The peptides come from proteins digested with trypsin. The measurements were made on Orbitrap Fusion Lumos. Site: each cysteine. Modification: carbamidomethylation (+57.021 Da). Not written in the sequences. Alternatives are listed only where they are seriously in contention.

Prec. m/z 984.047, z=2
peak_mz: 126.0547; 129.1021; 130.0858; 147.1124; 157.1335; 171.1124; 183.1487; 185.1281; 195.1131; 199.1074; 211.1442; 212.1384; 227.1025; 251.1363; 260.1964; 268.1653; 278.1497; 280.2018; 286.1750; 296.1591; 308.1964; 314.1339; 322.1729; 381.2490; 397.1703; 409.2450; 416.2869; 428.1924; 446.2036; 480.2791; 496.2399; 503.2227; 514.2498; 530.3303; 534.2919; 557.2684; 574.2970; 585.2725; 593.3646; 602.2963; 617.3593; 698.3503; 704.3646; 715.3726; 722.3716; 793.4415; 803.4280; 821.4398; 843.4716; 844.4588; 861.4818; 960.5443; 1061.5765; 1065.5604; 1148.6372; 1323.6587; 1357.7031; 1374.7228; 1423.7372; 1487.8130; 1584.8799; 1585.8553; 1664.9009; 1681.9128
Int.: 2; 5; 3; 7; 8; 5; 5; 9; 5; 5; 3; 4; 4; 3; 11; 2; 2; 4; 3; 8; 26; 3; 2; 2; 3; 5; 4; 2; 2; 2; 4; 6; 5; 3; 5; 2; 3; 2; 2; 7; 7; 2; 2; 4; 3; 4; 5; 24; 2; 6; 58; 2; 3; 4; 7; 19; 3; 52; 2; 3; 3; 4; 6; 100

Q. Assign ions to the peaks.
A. y1 +K = 147.1124 | y2 +L = 260.1964 | y4 +GV = 416.2869 | y5 +N = 530.3303 | y6 +S = 617.3593 | y8 +PF = 861.4818 | y9 +V = 960.5443 | y11 +ST = 1148.6372 | y13 +PE = 1374.7228 | y14 +L = 1487.8130 | y15 +P = 1584.8799 | y16 +P = 1681.9128 | b2 +AI = 185.1281 | b3 +T = 286.1750 | b5 +PP = 480.2791 | b6 +L = 593.3646 | y1-18 = 129.1021 | y1-17 = 130.0858 | y8-18 = 843.4716 | y8-17 = 844.4588 | y13-17 = 1357.7031 | y16-17 = 1664.9009 | b3-18 = 268.1653 | a2 = 157.1335 | int TP-28 = 171.1124 | int PL-28 = 183.1487 | int PP = 195.1131 | int TP = 199.1074 | int PL = 211.1442 | int PE = 227.1025 | int TPP-18 = 278.1497 | int TPP = 296.1591 | int PPL = 308.1964 | int PES = 314.1339 | int ITPP = 409.2450 | int PFSN = 446.2036 | int PFSNG = 503.2227 | int PESTV = 514.2498 | int PPLPE = 534.2919 | int PFSNGV = 602.2963

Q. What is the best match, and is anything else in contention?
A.
- AITPPLPESTVPFSNGVLK, probability 99%

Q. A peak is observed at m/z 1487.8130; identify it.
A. Ion: y14. m/z: 1487.8130. Corresponds to the last 14 residues (LPESTVPFSNGVLK), charge 1+.

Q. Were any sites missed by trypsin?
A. No missed cleavages.

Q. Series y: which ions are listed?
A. y1, y2, y4, y5, y6, y8, y9, y11, y13, y14, y15 and y16.